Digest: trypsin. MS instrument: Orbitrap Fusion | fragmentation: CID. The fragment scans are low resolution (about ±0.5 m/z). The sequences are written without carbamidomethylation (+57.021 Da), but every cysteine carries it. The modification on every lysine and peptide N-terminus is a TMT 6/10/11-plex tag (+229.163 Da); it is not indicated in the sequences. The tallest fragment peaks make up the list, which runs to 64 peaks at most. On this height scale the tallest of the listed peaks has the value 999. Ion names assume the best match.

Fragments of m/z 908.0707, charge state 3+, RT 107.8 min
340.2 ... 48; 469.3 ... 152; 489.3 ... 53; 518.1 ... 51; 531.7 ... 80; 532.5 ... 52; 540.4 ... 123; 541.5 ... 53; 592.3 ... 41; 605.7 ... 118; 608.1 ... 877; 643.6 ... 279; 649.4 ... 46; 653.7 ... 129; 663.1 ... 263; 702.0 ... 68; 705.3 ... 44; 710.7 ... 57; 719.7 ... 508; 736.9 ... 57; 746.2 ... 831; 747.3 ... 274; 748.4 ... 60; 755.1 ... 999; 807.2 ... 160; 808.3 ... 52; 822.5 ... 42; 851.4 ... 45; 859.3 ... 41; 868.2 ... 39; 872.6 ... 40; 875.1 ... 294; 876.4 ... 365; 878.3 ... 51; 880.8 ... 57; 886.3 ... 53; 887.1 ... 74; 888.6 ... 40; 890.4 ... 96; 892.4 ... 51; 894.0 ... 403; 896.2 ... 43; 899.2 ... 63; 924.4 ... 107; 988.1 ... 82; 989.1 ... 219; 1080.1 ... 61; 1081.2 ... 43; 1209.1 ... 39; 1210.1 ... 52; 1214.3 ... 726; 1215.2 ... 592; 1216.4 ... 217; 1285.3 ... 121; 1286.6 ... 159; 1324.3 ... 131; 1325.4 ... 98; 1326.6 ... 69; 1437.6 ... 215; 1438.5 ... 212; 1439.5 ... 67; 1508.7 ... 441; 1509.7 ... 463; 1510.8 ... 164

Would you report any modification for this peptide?
No modifications to list.

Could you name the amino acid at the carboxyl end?
Arginine, R.

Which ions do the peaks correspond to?
m/z 746.2: y6
m/z 875.1: y7
m/z 988.1: y8
m/z 1214.3: y10
m/z 608.1: y10 2+
m/z 1285.3: y11
m/z 643.6: y11 2+
m/z 592.3: b3
m/z 807.2: b5
m/z 894.0: b6
m/z 1080.1: b7
m/z 1324.3: b9
m/z 1437.6: b10
m/z 719.7: b10 2+
m/z 1508.7: b11
m/z 755.1: b11 2+
m/z 924.4: b14 2+
m/z 989.1: b15 2+
m/z 747.3: y6 isotope
m/z 808.3: b5 isotope
m/z 1081.2: b7 isotope
m/z 1215.2: y10 isotope
m/z 1325.4: b9 isotope
m/z 1438.5: b10 isotope
m/z 1509.7: b11 isotope

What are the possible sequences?
CSDSQSWEDIAPEIEPCAENR 99%

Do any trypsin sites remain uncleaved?
Zero.

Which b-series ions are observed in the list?
b3, b5, b6, b7, b9, b10, b11, b14 and b15.

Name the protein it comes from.
TP53-binding protein 1 (TP53BP1, Q12888), residues 781 to 801.

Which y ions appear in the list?
y6, y7, y8, y10 and y11.